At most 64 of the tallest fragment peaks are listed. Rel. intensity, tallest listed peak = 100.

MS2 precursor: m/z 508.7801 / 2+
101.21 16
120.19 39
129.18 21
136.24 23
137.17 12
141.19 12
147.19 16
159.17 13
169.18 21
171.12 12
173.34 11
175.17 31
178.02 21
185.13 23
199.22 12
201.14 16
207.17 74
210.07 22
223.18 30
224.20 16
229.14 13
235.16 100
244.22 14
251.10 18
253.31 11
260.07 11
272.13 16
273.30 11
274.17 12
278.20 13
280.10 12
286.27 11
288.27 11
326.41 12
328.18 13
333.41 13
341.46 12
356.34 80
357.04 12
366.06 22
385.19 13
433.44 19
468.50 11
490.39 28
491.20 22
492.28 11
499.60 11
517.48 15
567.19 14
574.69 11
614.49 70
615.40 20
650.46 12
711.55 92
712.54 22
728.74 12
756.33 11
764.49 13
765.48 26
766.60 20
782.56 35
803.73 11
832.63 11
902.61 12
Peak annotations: 175.17 (y1); 517.48 (y4); 614.49 (y5); 711.55 (y6); 356.34 (y6(2+)); 782.56 (y7); 235.16 (b2); 286.27 (y2-NH3); 764.49 (y7-H2O); 765.48 (y7-NH3); 288.27 (b3-H2O); 385.19 (b4-H2O); 207.17 (a2); 278.20 (a3); 120.19 (imm. F); 615.40 (y5 M+1); 712.54 (y6 M+1)
Best candidate: SFAPPTLQR - very strong, 99%
Mods: none; Formula: C46H73N13O13; Monoisotopic mass: 1015.5451 Da; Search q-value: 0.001; Protein match: McrB-related protein (DR_B0143, Q9RZI5); Residues: 715-723; Species: Deinococcus radiodurans; Neutral mass: 1015.546 Da; Residues whose order the peaks leave open: S1-F2, T6-Q8

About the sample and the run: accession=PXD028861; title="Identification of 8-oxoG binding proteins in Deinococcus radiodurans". The specimen is from Deinococcus radiodurans R1 = ATCC 13939 = DSM 20539. Recorded for this sample: strain: R1 (ATCC 13939); material: whole-cell lysate; genotype: wild type; treatment: 8-oxoG-modified RNA bait; medium: TGY; time: harvested at OD600 0.8; extract: RNA affinity pull-down eluate. For digestion, trypsin was used. Which fragmentation method? HCD. Expect fragment mass errors of up to 0.5 m/z.